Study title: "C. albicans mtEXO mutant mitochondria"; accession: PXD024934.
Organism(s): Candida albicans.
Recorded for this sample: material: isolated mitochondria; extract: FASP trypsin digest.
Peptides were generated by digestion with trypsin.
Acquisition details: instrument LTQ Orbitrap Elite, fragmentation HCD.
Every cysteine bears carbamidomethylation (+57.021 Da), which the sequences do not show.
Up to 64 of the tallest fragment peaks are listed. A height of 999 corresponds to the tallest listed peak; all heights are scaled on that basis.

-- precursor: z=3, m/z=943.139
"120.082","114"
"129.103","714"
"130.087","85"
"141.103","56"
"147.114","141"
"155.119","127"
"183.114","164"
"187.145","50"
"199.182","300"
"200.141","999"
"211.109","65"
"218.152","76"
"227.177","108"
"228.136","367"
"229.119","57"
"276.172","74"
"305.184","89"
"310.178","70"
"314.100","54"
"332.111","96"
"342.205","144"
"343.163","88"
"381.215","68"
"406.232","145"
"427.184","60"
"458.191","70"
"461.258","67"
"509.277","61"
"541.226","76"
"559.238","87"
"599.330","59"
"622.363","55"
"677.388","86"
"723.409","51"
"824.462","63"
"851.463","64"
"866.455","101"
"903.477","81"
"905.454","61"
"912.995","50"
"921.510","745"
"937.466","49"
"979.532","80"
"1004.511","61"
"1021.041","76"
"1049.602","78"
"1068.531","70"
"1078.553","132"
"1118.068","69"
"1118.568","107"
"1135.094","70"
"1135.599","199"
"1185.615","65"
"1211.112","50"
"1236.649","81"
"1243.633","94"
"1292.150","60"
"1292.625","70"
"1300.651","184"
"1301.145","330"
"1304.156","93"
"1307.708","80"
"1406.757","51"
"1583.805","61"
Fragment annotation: immonium F = 120.082; y1-H2O = 129.103; y1-NH3 = 130.087; y1 = 147.114; a2 = 200.141; b2-NH3 = 211.109; y2 = 218.152; b2 = 228.136; int LD = 229.119; int FK = 276.172; y3 = 305.184; int DDT-H2O = 314.100; int DDT = 332.111; b3 = 343.163; y4 = 406.232; b4 = 458.191; y9++ = 461.258; b5-H2O = 541.226; b5 = 559.238; y7 = 677.388; y8 = 824.462; y16++ = 912.995; y9 = 921.510; p-NH3+++ = 937.466; y18++ = 1021.041; y10 = 1049.602; y19++ = 1078.553; y20++ = 1135.094; y21++ = 1185.615; y23++ = 1300.651; y23++ isotope = 1301.145; y12-H2O = 1307.708; y14 = 1583.805
Candidate: NLDDTIDSEKLEEEFKPFGTITSAK [very high]
PTMs: none
Elemental formula: C124H195N29O46
Calculated monoisotopic mass: 2826.3811 Da
Cleavages seen: 16 of 24
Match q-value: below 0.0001
From protein: Polyadenylate-binding protein, cytoplasmic and nuclear (PAB1, Q5AI15)
Position in protein: 342-366
Taxon: Candida albicans
Precursor neutral mass: 2826.395 Da